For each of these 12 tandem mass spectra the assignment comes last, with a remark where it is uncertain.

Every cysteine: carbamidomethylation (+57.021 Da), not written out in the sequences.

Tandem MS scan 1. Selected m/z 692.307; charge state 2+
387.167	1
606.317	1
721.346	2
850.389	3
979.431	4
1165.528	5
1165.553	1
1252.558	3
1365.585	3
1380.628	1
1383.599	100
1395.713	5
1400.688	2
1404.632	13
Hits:
  MSSVEEDSDTKR: 90%
Peak identities:
387.167	1	b4-H2O
606.317	1	y5
721.346	2	y6
850.389	3	y7
979.431	4	y8
1165.528	5	y10
1165.553	1	unassigned
1252.558	3	y11
1365.585	3	unassigned
1380.628	1	unassigned
1383.599	100	precursor
1395.713	5	unassigned
1400.688	2	unassigned
1404.632	13	unassigned

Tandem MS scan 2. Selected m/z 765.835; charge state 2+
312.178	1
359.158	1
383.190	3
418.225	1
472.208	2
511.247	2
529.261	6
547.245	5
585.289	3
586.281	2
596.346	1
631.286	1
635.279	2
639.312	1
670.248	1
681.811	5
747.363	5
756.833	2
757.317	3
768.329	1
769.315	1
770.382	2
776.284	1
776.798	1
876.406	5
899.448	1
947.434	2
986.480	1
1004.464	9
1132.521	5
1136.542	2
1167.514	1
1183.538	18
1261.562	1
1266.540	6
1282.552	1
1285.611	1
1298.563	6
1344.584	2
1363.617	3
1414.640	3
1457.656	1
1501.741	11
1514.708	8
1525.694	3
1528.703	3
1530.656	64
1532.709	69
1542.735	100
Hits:
  MTDPNQCVICHR: 90%
Peak identities:
312.178	1	y2
359.158	1	unassigned
383.190	3	unassigned
418.225	1	unassigned
472.208	2	y3
511.247	2	unassigned
529.261	6	unassigned
547.245	5	unassigned
585.289	3	y4
586.281	2	unassigned
596.346	1	unassigned
631.286	1	unassigned
635.279	2	unassigned
639.312	1	unassigned
670.248	1	b6-NH3
681.811	5	unassigned
747.363	5	unassigned
756.833	2	unassigned
757.317	3	precursor-NH3++
768.329	1	unassigned
769.315	1	unassigned
770.382	2	unassigned
776.284	1	unassigned
776.798	1	unassigned
876.406	5	unassigned
899.448	1	unassigned
947.434	2	unassigned
986.480	1	unassigned
1004.464	9	unassigned
1132.521	5	unassigned
1136.542	2	unassigned
1167.514	1	unassigned
1183.538	18	y9
1261.562	1	unassigned
1266.540	6	unassigned
1282.552	1	unassigned
1285.611	1	unassigned
1298.563	6	y10
1344.584	2	unassigned
1363.617	3	unassigned
1414.640	3	unassigned
1457.656	1	unassigned
1501.741	11	unassigned
1514.708	8	unassigned
1525.694	3	unassigned
1528.703	3	unassigned
1530.656	64	precursor
1532.709	69	unassigned
1542.735	100	unassigned

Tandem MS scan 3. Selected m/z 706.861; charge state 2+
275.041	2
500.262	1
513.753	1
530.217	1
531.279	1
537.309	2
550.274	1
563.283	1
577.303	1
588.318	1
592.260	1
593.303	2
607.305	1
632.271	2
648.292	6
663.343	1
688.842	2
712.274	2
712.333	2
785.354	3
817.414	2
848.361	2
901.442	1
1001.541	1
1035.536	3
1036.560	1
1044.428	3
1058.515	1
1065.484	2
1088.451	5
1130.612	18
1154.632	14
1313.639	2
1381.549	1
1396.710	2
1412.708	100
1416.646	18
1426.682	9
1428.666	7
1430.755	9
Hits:
  VTSVQIHGASEER: 90%
Peak identities:
275.041	2	unassigned
500.262	1	unassigned
513.753	1	y9++
530.217	1	unassigned
531.279	1	unassigned
537.309	2	unassigned
550.274	1	unassigned
563.283	1	y10++
577.303	1	unassigned
588.318	1	unassigned
592.260	1	unassigned
593.303	2	unassigned
607.305	1	unassigned
632.271	2	unassigned
648.292	6	y6
663.343	1	unassigned
688.842	2	unassigned
712.274	2	unassigned
712.333	2	unassigned
785.354	3	y7
817.414	2	unassigned
848.361	2	unassigned
901.442	1	unassigned
1001.541	1	unassigned
1035.536	3	unassigned
1036.560	1	unassigned
1044.428	3	unassigned
1058.515	1	unassigned
1065.484	2	unassigned
1088.451	5	unassigned
1130.612	18	unassigned
1154.632	14	unassigned
1313.639	2	y12
1381.549	1	unassigned
1396.710	2	unassigned
1412.708	100	precursor
1416.646	18	unassigned
1426.682	9	unassigned
1428.666	7	unassigned
1430.755	9	unassigned

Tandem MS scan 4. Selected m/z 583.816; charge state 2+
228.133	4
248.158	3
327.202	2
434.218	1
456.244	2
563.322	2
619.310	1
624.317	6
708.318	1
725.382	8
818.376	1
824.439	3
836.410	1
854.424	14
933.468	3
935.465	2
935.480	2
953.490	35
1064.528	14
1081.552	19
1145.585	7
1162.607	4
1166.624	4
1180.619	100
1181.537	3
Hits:
  TLQTVGPSHAR: 60%
  something unlisted: 40%
Peak identities:
228.133	4	unassigned
248.158	3	unassigned
327.202	2	unassigned
434.218	1	unassigned
456.244	2	unassigned
563.322	2	unassigned
619.310	1	unassigned
624.317	6	y6
708.318	1	unassigned
725.382	8	unassigned
818.376	1	unassigned
824.439	3	y8
836.410	1	unassigned
854.424	14	unassigned
933.468	3	unassigned
935.465	2	y9-NH3
935.480	2	unassigned
953.490	35	unassigned
1064.528	14	unassigned
1081.552	19	unassigned
1145.585	7	unassigned
1162.607	4	unassigned
1166.624	4	precursor
1180.619	100	unassigned
1181.537	3	unassigned

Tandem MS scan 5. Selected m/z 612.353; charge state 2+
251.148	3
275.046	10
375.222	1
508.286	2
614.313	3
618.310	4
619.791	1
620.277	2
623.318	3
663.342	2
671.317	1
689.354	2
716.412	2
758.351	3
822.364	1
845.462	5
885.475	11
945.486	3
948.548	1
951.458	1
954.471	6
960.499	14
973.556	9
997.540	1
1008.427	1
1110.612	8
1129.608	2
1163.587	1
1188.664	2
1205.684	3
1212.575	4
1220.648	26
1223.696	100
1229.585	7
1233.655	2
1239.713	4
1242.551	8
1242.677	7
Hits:
  LHKELEVVEK: 90%
Peak identities:
251.148	3	b2
275.046	10	unassigned
375.222	1	y3
508.286	2	b4
614.313	3	unassigned
618.310	4	unassigned
619.791	1	unassigned
620.277	2	unassigned
623.318	3	unassigned
663.342	2	unassigned
671.317	1	unassigned
689.354	2	unassigned
716.412	2	y6
758.351	3	unassigned
822.364	1	unassigned
845.462	5	y7
885.475	11	unassigned
945.486	3	unassigned
948.548	1	b8
951.458	1	unassigned
954.471	6	unassigned
960.499	14	unassigned
973.556	9	y8
997.540	1	unassigned
1008.427	1	unassigned
1110.612	8	y9
1129.608	2	unassigned
1163.587	1	unassigned
1188.664	2	unassigned
1205.684	3	unassigned
1212.575	4	unassigned
1220.648	26	unassigned
1223.696	100	precursor
1229.585	7	unassigned
1233.655	2	unassigned
1239.713	4	unassigned
1242.551	8	unassigned
1242.677	7	unassigned

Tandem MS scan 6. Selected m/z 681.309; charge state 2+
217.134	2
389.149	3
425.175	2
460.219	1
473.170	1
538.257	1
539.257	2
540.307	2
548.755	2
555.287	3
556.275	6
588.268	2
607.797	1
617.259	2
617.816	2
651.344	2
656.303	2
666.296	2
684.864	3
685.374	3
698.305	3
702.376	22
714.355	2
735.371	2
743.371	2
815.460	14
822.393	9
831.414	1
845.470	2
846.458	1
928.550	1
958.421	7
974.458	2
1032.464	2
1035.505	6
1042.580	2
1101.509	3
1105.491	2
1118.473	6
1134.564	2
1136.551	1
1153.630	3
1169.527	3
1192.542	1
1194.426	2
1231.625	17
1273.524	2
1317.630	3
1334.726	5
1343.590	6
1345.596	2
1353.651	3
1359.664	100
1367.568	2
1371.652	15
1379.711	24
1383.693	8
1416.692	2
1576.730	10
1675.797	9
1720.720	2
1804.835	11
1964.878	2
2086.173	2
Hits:
  QQFPYGTSYDR: 90%
Peak identities:
217.134	2	unassigned
389.149	3	unassigned
425.175	2	unassigned
460.219	1	unassigned
473.170	1	unassigned
538.257	1	unassigned
539.257	2	unassigned
540.307	2	unassigned
548.755	2	unassigned
555.287	3	unassigned
556.275	6	unassigned
588.268	2	unassigned
607.797	1	unassigned
617.259	2	unassigned
617.816	2	unassigned
651.344	2	unassigned
656.303	2	unassigned
666.296	2	unassigned
684.864	3	unassigned
685.374	3	unassigned
698.305	3	y6
702.376	22	unassigned
714.355	2	unassigned
735.371	2	unassigned
743.371	2	unassigned
815.460	14	unassigned
822.393	9	b7
831.414	1	unassigned
845.470	2	unassigned
846.458	1	unassigned
928.550	1	unassigned
958.421	7	y8
974.458	2	unassigned
1032.464	2	unassigned
1035.505	6	unassigned
1042.580	2	unassigned
1101.509	3	unassigned
1105.491	2	y9
1118.473	6	unassigned
1134.564	2	unassigned
1136.551	1	unassigned
1153.630	3	unassigned
1169.527	3	unassigned
1192.542	1	unassigned
1194.426	2	unassigned
1231.625	17	unassigned
1273.524	2	unassigned
1317.630	3	unassigned
1334.726	5	unassigned
1343.590	6	unassigned
1345.596	2	unassigned
1353.651	3	unassigned
1359.664	100	unassigned
1367.568	2	unassigned
1371.652	15	unassigned
1379.711	24	unassigned
1383.693	8	unassigned
1416.692	2	unassigned
1576.730	10	unassigned
1675.797	9	unassigned
1720.720	2	unassigned
1804.835	11	unassigned
1964.878	2	unassigned
2086.173	2	unassigned

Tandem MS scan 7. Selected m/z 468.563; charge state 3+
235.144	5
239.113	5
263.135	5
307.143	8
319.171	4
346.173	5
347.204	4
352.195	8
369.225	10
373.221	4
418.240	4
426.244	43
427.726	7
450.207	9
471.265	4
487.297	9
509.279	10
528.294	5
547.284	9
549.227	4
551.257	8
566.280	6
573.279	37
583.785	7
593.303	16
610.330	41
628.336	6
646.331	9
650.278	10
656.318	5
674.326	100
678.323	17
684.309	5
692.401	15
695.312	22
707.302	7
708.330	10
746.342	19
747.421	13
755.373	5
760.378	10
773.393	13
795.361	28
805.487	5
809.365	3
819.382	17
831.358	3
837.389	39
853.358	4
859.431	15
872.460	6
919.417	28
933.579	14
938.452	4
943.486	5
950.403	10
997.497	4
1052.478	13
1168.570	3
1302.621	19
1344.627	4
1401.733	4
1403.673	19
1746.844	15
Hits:
  THLVDRPYDCK: 90%
Peak identities:
235.144	5	unassigned
239.113	5	b2
263.135	5	unassigned
307.143	8	y2
319.171	4	unassigned
346.173	5	unassigned
347.204	4	unassigned
352.195	8	b3
369.225	10	unassigned
373.221	4	unassigned
418.240	4	unassigned
426.244	43	unassigned
427.726	7	unassigned
450.207	9	unassigned
471.265	4	unassigned
487.297	9	unassigned
509.279	10	unassigned
528.294	5	unassigned
547.284	9	unassigned
549.227	4	unassigned
551.257	8	unassigned
566.280	6	unassigned
573.279	37	unassigned
583.785	7	unassigned
593.303	16	unassigned
610.330	41	unassigned
628.336	6	unassigned
646.331	9	unassigned
650.278	10	unassigned
656.318	5	unassigned
674.326	100	unassigned
678.323	17	unassigned
684.309	5	unassigned
692.401	15	unassigned
695.312	22	unassigned
707.302	7	unassigned
708.330	10	unassigned
746.342	19	unassigned
747.421	13	unassigned
755.373	5	unassigned
760.378	10	unassigned
773.393	13	unassigned
795.361	28	unassigned
805.487	5	unassigned
809.365	3	unassigned
819.382	17	unassigned
831.358	3	unassigned
837.389	39	unassigned
853.358	4	unassigned
859.431	15	unassigned
872.460	6	unassigned
919.417	28	unassigned
933.579	14	unassigned
938.452	4	unassigned
943.486	5	unassigned
950.403	10	unassigned
997.497	4	unassigned
1052.478	13	y8
1168.570	3	unassigned
1302.621	19	y10
1344.627	4	unassigned
1401.733	4	unassigned
1403.673	19	precursor
1746.844	15	unassigned

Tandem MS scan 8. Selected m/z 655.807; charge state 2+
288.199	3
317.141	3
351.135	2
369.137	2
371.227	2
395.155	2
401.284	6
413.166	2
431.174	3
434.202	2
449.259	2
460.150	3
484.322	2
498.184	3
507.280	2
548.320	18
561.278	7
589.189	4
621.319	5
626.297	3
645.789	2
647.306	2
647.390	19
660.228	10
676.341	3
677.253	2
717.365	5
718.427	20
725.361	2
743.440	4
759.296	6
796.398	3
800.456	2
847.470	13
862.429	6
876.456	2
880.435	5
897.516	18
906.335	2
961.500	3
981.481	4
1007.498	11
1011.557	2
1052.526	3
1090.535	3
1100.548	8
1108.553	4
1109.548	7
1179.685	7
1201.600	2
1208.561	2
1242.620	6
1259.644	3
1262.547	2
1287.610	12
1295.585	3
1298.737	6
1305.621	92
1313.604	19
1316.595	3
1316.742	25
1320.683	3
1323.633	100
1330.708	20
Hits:
  EEATYGVWAER: 90%
Peak identities:
288.199	3	unassigned
317.141	3	unassigned
351.135	2	unassigned
369.137	2	unassigned
371.227	2	unassigned
395.155	2	unassigned
401.284	6	unassigned
413.166	2	b4-H2O
431.174	3	b4
434.202	2	unassigned
449.259	2	unassigned
460.150	3	unassigned
484.322	2	unassigned
498.184	3	unassigned
507.280	2	unassigned
548.320	18	unassigned
561.278	7	y4
589.189	4	unassigned
621.319	5	unassigned
626.297	3	unassigned
645.789	2	unassigned
647.306	2	unassigned
647.390	19	unassigned
660.228	10	unassigned
676.341	3	unassigned
677.253	2	unassigned
717.365	5	y6
718.427	20	unassigned
725.361	2	unassigned
743.440	4	unassigned
759.296	6	unassigned
796.398	3	unassigned
800.456	2	unassigned
847.470	13	unassigned
862.429	6	y7-H2O
876.456	2	unassigned
880.435	5	y7
897.516	18	unassigned
906.335	2	unassigned
961.500	3	unassigned
981.481	4	y8
1007.498	11	unassigned
1011.557	2	unassigned
1052.526	3	y9
1090.535	3	unassigned
1100.548	8	unassigned
1108.553	4	unassigned
1109.548	7	unassigned
1179.685	7	unassigned
1201.600	2	unassigned
1208.561	2	unassigned
1242.620	6	unassigned
1259.644	3	unassigned
1262.547	2	unassigned
1287.610	12	unassigned
1295.585	3	unassigned
1298.737	6	unassigned
1305.621	92	unassigned
1313.604	19	unassigned
1316.595	3	unassigned
1316.742	25	unassigned
1320.683	3	unassigned
1323.633	100	unassigned
1330.708	20	unassigned

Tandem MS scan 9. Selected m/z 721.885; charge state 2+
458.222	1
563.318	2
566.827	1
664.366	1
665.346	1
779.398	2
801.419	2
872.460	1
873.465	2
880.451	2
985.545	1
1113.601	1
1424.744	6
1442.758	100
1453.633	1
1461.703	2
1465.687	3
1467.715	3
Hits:
  LSEQLAHTPTAFK: 90%
Peak identities:
458.222	1	b4
563.318	2	y5
566.827	1	unassigned
664.366	1	y6
665.346	1	y12++
779.398	2	b7
801.419	2	y7
872.460	1	y8
873.465	2	unassigned
880.451	2	b8
985.545	1	y9
1113.601	1	y10
1424.744	6	unassigned
1442.758	100	precursor
1453.633	1	unassigned
1461.703	2	unassigned
1465.687	3	unassigned
1467.715	3	unassigned

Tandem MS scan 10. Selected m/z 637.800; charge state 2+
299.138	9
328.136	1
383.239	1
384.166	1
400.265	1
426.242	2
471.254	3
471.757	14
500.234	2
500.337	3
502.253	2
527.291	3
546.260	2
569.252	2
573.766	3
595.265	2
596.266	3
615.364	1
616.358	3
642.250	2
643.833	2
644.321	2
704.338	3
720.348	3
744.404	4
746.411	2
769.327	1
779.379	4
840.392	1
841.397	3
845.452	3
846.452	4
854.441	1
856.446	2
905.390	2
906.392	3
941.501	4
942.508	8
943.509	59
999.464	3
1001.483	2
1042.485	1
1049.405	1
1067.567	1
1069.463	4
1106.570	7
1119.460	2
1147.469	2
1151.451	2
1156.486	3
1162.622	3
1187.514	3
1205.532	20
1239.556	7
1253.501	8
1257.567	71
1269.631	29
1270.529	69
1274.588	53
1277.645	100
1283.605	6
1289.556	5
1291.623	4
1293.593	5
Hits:
  QFGYHDTPGPR: 90%
Peak identities:
299.138	9	unassigned
328.136	1	unassigned
383.239	1	unassigned
384.166	1	unassigned
400.265	1	unassigned
426.242	2	y4
471.254	3	unassigned
471.757	14	unassigned
500.234	2	y9++
500.337	3	unassigned
502.253	2	unassigned
527.291	3	y5
546.260	2	unassigned
569.252	2	unassigned
573.766	3	y10++
595.265	2	unassigned
596.266	3	unassigned
615.364	1	unassigned
616.358	3	unassigned
642.250	2	unassigned
643.833	2	unassigned
644.321	2	unassigned
704.338	3	unassigned
720.348	3	unassigned
744.404	4	unassigned
746.411	2	unassigned
769.327	1	unassigned
779.379	4	y7
840.392	1	unassigned
841.397	3	unassigned
845.452	3	unassigned
846.452	4	unassigned
854.441	1	unassigned
856.446	2	unassigned
905.390	2	unassigned
906.392	3	unassigned
941.501	4	unassigned
942.508	8	unassigned
943.509	59	unassigned
999.464	3	y9
1001.483	2	unassigned
1042.485	1	unassigned
1049.405	1	unassigned
1067.567	1	unassigned
1069.463	4	unassigned
1106.570	7	unassigned
1119.460	2	unassigned
1147.469	2	unassigned
1151.451	2	unassigned
1156.486	3	unassigned
1162.622	3	unassigned
1187.514	3	unassigned
1205.532	20	unassigned
1239.556	7	unassigned
1253.501	8	unassigned
1257.567	71	unassigned
1269.631	29	unassigned
1270.529	69	unassigned
1274.588	53	precursor
1277.645	100	unassigned
1283.605	6	unassigned
1289.556	5	unassigned
1291.623	4	unassigned
1293.593	5	unassigned

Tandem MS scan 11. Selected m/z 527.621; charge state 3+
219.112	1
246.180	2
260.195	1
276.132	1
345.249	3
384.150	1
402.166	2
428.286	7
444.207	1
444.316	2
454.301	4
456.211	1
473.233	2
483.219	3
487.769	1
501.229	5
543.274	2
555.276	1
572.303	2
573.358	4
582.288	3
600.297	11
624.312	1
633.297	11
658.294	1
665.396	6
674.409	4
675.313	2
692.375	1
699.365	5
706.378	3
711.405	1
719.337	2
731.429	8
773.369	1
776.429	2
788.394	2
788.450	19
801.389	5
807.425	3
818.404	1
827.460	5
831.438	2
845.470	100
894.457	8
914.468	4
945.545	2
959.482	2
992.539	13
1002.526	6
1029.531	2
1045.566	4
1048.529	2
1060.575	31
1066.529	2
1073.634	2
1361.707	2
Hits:
  KMDAAGTLQPNPPLK: 90%
Peak identities:
219.112	1	unassigned
246.180	2	unassigned
260.195	1	y2
276.132	1	unassigned
345.249	3	unassigned
384.150	1	unassigned
402.166	2	unassigned
428.286	7	unassigned
444.207	1	unassigned
444.316	2	unassigned
454.301	4	y4
456.211	1	unassigned
473.233	2	unassigned
483.219	3	unassigned
487.769	1	unassigned
501.229	5	unassigned
543.274	2	unassigned
555.276	1	b11-H2O++
572.303	2	unassigned
573.358	4	unassigned
582.288	3	unassigned
600.297	11	unassigned
624.312	1	unassigned
633.297	11	unassigned
658.294	1	unassigned
665.396	6	y6
674.409	4	unassigned
675.313	2	b7
692.375	1	unassigned
699.365	5	unassigned
706.378	3	unassigned
711.405	1	unassigned
719.337	2	unassigned
731.429	8	unassigned
773.369	1	unassigned
776.429	2	y7-NH3
788.394	2	b8
788.450	19	unassigned
801.389	5	unassigned
807.425	3	unassigned
818.404	1	unassigned
827.460	5	unassigned
831.438	2	unassigned
845.470	100	unassigned
894.457	8	unassigned
914.468	4	unassigned
945.545	2	unassigned
959.482	2	unassigned
992.539	13	unassigned
1002.526	6	unassigned
1029.531	2	unassigned
1045.566	4	unassigned
1048.529	2	unassigned
1060.575	31	unassigned
1066.529	2	unassigned
1073.634	2	unassigned
1361.707	2	unassigned

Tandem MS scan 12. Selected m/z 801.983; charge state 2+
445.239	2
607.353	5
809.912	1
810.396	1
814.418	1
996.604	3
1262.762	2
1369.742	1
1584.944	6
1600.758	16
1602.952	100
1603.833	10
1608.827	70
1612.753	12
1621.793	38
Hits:
  EIVHKPGPITLTVAK: 60%
  something unlisted: 40%
Peak identities:
445.239	2	unassigned
607.353	5	b5
809.912	1	unassigned
810.396	1	unassigned
814.418	1	unassigned
996.604	3	y10
1262.762	2	unassigned
1369.742	1	unassigned
1584.944	6	unassigned
1600.758	16	unassigned
1602.952	100	precursor
1603.833	10	unassigned
1608.827	70	unassigned
1612.753	12	unassigned
1621.793	38	unassigned

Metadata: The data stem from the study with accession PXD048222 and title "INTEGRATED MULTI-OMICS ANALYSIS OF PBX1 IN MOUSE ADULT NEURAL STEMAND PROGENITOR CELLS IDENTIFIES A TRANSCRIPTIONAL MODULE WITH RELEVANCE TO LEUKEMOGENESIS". Taxon: Mus musculus. The proteins were cleaved with trypsin. What were the spectra measured on? timsTOF Pro 2. These are deconvoluted peaks, so an ion of higher charge, the precursor included, can appear at its 1+ m/z.